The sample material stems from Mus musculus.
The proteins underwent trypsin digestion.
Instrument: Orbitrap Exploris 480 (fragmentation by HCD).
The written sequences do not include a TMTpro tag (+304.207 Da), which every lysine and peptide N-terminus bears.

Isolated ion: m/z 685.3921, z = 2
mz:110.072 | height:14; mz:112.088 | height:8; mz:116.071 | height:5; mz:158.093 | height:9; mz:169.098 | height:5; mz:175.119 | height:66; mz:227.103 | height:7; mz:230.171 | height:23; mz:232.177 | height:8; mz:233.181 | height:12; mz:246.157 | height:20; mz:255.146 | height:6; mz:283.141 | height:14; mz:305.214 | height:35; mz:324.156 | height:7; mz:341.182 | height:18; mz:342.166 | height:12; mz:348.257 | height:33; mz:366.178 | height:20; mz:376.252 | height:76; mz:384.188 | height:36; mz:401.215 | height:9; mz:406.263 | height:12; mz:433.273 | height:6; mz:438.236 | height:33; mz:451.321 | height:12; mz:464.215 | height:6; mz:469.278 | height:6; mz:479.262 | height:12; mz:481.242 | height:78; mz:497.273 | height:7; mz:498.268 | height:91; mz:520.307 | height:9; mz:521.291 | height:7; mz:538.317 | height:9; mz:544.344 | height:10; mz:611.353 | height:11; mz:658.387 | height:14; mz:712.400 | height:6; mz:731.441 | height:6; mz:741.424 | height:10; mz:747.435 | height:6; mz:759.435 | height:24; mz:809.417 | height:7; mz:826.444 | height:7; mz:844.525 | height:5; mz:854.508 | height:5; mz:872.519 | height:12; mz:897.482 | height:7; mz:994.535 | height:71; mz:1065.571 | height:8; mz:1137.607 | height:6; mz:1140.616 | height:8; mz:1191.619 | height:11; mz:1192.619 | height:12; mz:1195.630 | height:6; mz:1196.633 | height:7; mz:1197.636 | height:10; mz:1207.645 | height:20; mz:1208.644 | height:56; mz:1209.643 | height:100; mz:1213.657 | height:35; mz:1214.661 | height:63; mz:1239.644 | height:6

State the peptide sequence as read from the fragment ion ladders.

The precursor is at m/z 685.3921, its charge is 2+, and its neutral mass is 1368.770 Da.

Take water plus a proton (19.018) as the start and read the y series from the C-terminus:
y1 175.119: +156.101 = R
y3 401.215: +226.096 = possibly E + P (order not shown)
y4 498.268: +97.053 = P
y5 611.353: +113.085 = L/I
y6 712.400: +101.047 = T
y7 826.444: +114.044 = N
y8 897.482: +71.038 = A
y9 994.535: +97.053 = P
Spacing between the final y ion and MH+: 375.24 = A with the terminal +304.21

b ladder, read from the N-terminal end, beginning with a proton (1.007):
b1 376.252: +375.245 = A with the terminal +304.21
b3 544.344: +168.092 = possibly A + P (order not shown)
b4 658.387: +114.043 = N
b5 759.435: +101.048 = T
b6 872.519: +113.084 = L/I

From these steps alone: APANTLP[gap 226.096]R. Mass does not tell L from I, so L stands for either.

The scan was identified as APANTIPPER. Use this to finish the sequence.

226.096: PE, 226.095 by calculation
The whole peptide comes to 1368.769 Da, against 1368.770 measured.

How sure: 99%
Identified fragments: 498.27 y4 | 481.24 y4-NH3 | 376.25 b1 | 994.54 y9 | 175.12 y1 | 384.19 y3-NH3 | 305.21 intact tag | 348.26 a1 | 759.44 b5 | 658.39 b4 | 283.14 internal PAN | 872.52 b6 | 611.35 y5 | 741.42 b5-H2O | 544.34 b3 | 401.22 y3 | 158.09 y1-NH3 | 112.09 R-NH3 immonium | 324.16 internal PPE | 826.44 y7 | 897.48 y8 | 497.27 internal PANTI | 809.42 y7-NH3 | 227.10 internal PE | 712.40 y6 | 731.44 a5 | 854.51 b6-H2O | 169.10 internal PA | 844.53 a6